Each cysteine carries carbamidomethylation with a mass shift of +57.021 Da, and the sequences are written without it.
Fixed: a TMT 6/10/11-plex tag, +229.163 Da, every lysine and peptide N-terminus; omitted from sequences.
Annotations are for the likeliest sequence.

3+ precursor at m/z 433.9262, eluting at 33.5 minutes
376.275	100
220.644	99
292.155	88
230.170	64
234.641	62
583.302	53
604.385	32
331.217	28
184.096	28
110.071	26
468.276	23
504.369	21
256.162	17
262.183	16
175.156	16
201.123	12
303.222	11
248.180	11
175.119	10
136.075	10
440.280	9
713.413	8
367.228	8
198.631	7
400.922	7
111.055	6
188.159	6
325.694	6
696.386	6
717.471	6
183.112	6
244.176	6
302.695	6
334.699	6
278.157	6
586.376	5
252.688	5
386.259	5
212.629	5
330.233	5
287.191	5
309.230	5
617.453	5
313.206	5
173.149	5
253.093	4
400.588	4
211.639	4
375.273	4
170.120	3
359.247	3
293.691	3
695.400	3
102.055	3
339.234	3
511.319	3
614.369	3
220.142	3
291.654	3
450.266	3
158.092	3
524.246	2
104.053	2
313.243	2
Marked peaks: Imm-E (102.055); Imm-H (110.071); whole tag (230.170); b3++ (292.155); y3-H2O++ (293.691); y3++ (302.695); a1+ (339.234); y1-NH3+ (359.247); b1+ (367.228); y1+ (376.275); a2+ (468.276); b3+ (583.302); y3-H2O+ (586.376); y3+ (604.385); b4+ (696.386); y4+ (717.471)
First choice: HESLVEK
P(correct): 0.70
Other contenders: none

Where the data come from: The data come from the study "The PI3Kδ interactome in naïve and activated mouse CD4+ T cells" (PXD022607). The sample was taken from Mus musculus. The sample: material: CD4+ T cell blasts; extract: streptavidin affinity purification; mixed: p110δ-AviTag vs control pull-down, unstimulated vs TCR-stimulated. The enzyme used for digestion was trypsin. Instrument used: Q Exactive Plus. Fragmentation used: HCD.